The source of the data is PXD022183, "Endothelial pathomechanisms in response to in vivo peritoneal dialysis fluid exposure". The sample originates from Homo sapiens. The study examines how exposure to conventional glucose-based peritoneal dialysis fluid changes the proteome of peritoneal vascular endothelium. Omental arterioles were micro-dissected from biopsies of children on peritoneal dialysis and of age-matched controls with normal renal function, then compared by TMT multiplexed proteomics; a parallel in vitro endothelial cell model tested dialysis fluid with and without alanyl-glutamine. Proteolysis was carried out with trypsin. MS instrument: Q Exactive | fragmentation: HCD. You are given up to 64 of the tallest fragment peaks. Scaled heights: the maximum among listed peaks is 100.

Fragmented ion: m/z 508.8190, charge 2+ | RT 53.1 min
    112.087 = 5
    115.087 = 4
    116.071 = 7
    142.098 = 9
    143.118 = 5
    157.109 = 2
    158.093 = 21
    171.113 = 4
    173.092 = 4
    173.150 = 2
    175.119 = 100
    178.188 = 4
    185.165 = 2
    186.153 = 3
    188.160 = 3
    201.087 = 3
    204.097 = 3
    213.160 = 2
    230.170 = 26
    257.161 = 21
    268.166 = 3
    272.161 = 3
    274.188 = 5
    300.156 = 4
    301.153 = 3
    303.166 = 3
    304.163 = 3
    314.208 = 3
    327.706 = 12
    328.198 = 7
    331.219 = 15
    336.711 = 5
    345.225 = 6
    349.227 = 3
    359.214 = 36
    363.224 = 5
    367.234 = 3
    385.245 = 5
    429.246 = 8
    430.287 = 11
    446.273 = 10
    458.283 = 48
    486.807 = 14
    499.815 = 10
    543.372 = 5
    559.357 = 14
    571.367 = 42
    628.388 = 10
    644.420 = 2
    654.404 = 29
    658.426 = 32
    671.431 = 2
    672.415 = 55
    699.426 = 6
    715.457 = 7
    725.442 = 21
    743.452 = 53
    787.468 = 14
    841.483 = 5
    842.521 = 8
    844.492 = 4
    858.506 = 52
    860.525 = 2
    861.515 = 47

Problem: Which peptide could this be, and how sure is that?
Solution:
1. [+229.1629]-EVITAVR | 99%

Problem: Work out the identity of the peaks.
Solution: 175.12 [y1] | 672.42 [b4] | 743.45 [b5] | 458.28 [b2] | 571.37 [b3] | 359.21 [b1] | 658.43 [y6] | 654.40 [b4-H2O] | 230.17 [whole tag] | 257.16 [y2-NH3] | 725.44 [b5-H2O] | 158.09 [y1-NH3] | 331.22 [a1] | 559.36 [y5] | 430.29 [a2] | 446.27 [y4] | 499.82 [prec-H2O++] | 842.52 [b6] | 429.25 [y4-NH3] | 715.46 [a5] | 328.20 [y3-NH3] | 345.23 [y3] | 385.25 [internal VITA] | 274.19 [y2] | 543.37 [a3] | 143.12 [internal AV-CO] | 112.09 [imm(R-NH3)] | 171.11 [internal AV] | 173.09 [internal TA] | 272.16 [internal TAV] | 314.21 [internal VIT] | 644.42 [a4] | 157.11 [y1-H2O] | 213.16 [internal VI] | 185.17 [internal VI-CO]

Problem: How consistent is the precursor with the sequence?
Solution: m/z calculated: 508.8187. Resulting error: +0.6 ppm.

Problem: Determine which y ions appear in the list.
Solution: y1, y2, y3, y4, y5 and y6.

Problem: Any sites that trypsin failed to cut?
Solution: No missed cleavages.